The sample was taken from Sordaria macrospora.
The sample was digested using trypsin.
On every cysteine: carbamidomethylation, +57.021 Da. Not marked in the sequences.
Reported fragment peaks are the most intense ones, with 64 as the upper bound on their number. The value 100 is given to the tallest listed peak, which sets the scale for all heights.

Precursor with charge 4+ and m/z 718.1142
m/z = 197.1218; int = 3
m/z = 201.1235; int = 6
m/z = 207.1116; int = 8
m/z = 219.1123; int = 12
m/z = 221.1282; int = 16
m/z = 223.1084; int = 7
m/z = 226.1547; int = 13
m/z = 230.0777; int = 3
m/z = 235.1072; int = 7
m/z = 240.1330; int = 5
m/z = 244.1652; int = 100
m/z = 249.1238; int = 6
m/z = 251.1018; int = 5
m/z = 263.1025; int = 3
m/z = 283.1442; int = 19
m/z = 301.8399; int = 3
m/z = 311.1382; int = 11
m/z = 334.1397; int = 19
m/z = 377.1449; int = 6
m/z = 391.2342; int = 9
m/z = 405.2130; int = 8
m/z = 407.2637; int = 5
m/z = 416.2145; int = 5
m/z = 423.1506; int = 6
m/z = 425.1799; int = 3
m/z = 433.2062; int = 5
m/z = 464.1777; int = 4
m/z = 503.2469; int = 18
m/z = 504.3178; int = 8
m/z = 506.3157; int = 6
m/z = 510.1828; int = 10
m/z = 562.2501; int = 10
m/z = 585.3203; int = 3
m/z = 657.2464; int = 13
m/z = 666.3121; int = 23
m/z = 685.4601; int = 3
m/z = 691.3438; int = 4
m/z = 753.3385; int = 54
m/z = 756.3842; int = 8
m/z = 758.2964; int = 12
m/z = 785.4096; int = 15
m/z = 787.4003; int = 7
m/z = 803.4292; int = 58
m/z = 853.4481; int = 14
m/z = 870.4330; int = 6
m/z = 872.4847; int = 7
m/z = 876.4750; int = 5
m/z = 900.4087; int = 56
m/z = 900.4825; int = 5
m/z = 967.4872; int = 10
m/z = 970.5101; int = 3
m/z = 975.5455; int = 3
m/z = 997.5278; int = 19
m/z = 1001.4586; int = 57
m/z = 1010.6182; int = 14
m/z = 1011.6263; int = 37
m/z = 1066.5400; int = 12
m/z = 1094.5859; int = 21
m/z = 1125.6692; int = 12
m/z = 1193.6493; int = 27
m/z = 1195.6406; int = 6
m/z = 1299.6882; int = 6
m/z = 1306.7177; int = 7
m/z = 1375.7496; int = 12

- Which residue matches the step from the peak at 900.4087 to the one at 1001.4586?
  The gap comes to 101.0499. The residue that fits is threonine (T), residue mass 101.0477.

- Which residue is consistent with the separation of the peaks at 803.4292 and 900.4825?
  A difference of 97.0533 is observed; it matches proline (P), residue mass 97.0528.

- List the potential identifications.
  FADVEKLPPPVLSFDNVTFSYSGDPK [99%]

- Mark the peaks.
  201.1235 [internal LS], 207.1116 [internal SF-CO], 219.1123 [b2], 221.1282 [internal TF-CO], 223.1084 [internal SY-CO], 226.1547 [y2-H2O], 230.0777 [internal DN], 235.1072 [internal SF], 244.1652 [y2], 249.1238 [internal TF], 251.1018 [internal SY], 263.1025 [internal FD], 334.1397 [b3], 377.1449 [internal FDN], 391.2342 [internal PPPV], 405.2130 [a4], 407.2637 [internal PPVL], 416.2145 [y4], 423.1506 [internal YSGD], 433.2062 [b4], 464.1777 [internal SFDN], 503.2469 [y5], 504.3178 [internal PPPVL], 562.2501 [b5], 666.3121 [y6], 753.3385 [y7], 785.4096 [b7-H2O], 803.4292 [b7], 872.4847 [a8], 900.4087 [y8], 900.4825 [b8], 997.5278 [b9], 1001.4586 [y9], 1094.5859 [b10], 1193.6493 [b11], 1375.7496 [b13-H2O]